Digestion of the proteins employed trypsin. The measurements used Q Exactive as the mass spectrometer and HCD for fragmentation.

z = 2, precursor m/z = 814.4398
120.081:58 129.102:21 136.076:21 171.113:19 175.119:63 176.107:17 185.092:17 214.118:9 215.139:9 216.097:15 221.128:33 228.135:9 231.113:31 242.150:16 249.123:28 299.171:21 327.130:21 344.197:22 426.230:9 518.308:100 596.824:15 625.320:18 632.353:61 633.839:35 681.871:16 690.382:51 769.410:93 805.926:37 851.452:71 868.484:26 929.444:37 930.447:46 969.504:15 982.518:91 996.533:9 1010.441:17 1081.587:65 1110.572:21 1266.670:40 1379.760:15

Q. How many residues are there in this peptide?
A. A total of 14 residues.

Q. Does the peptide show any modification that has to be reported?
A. Negative.

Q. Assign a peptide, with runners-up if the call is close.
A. {"FTLGQVNVHNPFVR": "firm, 99%"}

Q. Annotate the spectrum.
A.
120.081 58 imm F
129.102 21 ?
136.076 21 ?
171.113 19 int(LG)
175.119 63 y1
176.107 17 ?
185.092 17 ?
214.118 9 int(VN)
215.139 9 int(TL)
216.097 15 ?
221.128 33 a2
228.135 9 int(QV)
231.113 31 b2-H2O
242.150 16 ?
249.123 28 b2
299.171 21 int(LGQ)
327.130 21 ?
344.197 22 b3-H2O
426.230 9 y7-NH3++
518.308 100 y4
596.824 15 ?
625.320 18 y11-NH3++
632.353 61 y5
633.839 35 y11++
681.871 16 y12-NH3++
690.382 51 y12++
769.410 93 y6
805.926 37 parent-NH3++
851.452 71 y7-NH3
868.484 26 y7
929.444 37 ?
930.447 46 ?
969.504 15 ?
982.518 91 y8
996.533 9 b9
1010.441 17 ?
1081.587 65 y9
1110.572 21 b10
1266.670 40 y11
1379.760 15 y12

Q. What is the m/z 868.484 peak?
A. Identity of m/z 868.484: y7 - the last 7 residues (VHNPFVR), charge 1+.

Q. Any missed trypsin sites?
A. No missed cleavages.